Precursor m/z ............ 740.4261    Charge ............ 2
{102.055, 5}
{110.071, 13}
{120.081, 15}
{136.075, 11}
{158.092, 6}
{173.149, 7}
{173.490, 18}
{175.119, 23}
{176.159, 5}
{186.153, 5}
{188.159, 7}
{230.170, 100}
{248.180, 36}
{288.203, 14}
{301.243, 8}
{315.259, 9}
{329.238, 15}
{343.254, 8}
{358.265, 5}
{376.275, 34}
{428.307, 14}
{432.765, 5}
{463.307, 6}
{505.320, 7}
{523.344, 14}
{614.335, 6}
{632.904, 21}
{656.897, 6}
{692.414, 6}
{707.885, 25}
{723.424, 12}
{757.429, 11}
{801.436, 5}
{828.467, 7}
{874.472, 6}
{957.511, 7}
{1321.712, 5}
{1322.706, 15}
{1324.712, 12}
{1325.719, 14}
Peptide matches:
* [TMT6plex]-DALK[Succinyl]AEFK[TMT6plex] (prob. 0.90)
Elemental formula: C62[13C]8H112N12[15N]2O20; Theoretical neutral mass: 1478.8386 Da; Mass error: -0.7 ppm; Explained intensity: 38%; Bonds covered: 4 of 7; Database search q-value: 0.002; Observed mass: 1478.838 Da
Explained peaks:
* 230.170 = cleaved tag
* 376.275 = y1
* 120.081 = imm(F)
* 523.344 = y2
* 723.424 = y4
* 757.429 = b4
* 957.511 = b6
* 828.467 = b5
* 102.055 = imm(E)
* 358.265 = y1-H2O

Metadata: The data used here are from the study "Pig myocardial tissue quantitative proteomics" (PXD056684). The sample originates from Sus scrofa domesticus. Sample conditions: strain: Large White; material: myocardial tissue. Enzyme: trypsin. The instrument was Orbitrap Fusion, and the fragmentation method was HCD.